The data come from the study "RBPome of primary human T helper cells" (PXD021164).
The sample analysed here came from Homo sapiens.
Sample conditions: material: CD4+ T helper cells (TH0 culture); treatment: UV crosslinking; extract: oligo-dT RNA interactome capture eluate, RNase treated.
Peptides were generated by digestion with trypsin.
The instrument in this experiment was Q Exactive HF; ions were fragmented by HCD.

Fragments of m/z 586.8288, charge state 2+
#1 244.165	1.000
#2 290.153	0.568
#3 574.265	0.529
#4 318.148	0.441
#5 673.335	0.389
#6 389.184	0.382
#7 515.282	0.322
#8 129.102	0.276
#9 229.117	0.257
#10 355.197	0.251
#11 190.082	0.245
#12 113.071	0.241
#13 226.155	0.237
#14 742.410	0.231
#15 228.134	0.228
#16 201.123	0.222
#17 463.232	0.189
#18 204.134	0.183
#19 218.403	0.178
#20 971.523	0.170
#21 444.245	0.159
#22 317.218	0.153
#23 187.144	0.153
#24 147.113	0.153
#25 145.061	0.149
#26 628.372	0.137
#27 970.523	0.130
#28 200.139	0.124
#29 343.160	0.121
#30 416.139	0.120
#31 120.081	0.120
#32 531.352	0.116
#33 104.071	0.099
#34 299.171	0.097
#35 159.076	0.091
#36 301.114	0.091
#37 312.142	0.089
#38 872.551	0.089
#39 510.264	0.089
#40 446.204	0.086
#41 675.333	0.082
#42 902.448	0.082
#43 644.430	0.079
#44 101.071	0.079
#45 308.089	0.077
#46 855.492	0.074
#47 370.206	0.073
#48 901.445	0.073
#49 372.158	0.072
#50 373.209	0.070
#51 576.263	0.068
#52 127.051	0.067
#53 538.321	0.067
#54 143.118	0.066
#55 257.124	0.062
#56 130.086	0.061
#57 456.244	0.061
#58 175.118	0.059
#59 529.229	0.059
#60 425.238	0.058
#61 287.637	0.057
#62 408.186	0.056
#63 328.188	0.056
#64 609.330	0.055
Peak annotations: 101.071 (Q immonium); 129.102 (y1-H2O+); 130.086 (y1-NH3+); 145.061 (a1+); 147.113 (y1+); 204.134 (y2+); 301.114 (b2+); 317.218 (y3+); 416.139 (b3+); 529.229 (b4+); 531.352 (y5+); 644.430 (y6+); 872.551 (y8+)
Likeliest peptide: (+57.02)-DQDLITIIGK
Confidence: outside chance
Next best: D(+57.02)QDLITIIGK (outside chance)
Same sequence; the site is what is uncertain.